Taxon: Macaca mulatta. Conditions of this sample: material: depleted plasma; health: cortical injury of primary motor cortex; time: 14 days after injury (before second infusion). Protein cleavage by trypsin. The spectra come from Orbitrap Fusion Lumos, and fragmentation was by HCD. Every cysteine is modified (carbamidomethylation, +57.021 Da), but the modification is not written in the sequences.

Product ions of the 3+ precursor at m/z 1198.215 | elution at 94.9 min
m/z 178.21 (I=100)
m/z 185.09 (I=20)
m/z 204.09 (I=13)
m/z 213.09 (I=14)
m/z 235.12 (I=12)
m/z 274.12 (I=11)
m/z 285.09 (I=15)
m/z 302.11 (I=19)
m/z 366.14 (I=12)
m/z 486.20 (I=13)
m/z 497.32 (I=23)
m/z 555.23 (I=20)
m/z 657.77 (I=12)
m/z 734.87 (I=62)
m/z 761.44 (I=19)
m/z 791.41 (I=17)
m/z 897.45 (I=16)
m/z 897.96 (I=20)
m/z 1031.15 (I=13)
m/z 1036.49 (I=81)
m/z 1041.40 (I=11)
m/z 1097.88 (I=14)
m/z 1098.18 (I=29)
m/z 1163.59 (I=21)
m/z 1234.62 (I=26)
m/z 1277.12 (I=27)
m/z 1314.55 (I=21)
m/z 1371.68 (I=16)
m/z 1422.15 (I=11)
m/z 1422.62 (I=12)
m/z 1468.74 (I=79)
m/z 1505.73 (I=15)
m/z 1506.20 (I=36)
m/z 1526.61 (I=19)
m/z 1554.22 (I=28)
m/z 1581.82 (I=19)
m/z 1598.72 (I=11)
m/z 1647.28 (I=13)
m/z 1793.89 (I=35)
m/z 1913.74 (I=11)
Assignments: 1468.74 [y12]; 734.87 [y12++]; 1793.89 [y15]; 1554.22 [y27++]; 1277.12 [y22++]; 1234.62 [y10]; 497.32 [y4]; 1163.59 [y9]; 555.23 [PPACE internal]; 897.96 [y15++ M+1]; 185.09 [PS internal]; 761.44 [y6]; 1581.82 [y13]; 302.11 [b2]; 791.41 [y13++]; 1371.68 [y11]; 897.45 [y15++]; 213.09 [DP internal]; 486.20 [b4]; 235.12 [PH internal]; 274.12 [a2]
Peptide call: WDPSPPACEPSSCTNLPDIPHASWETYPRPK (prob. 90%)
Modified residues: only the fixed ones
Formula: C159H230N42O50S2
Backbone bonds with an ion: 11 of 30
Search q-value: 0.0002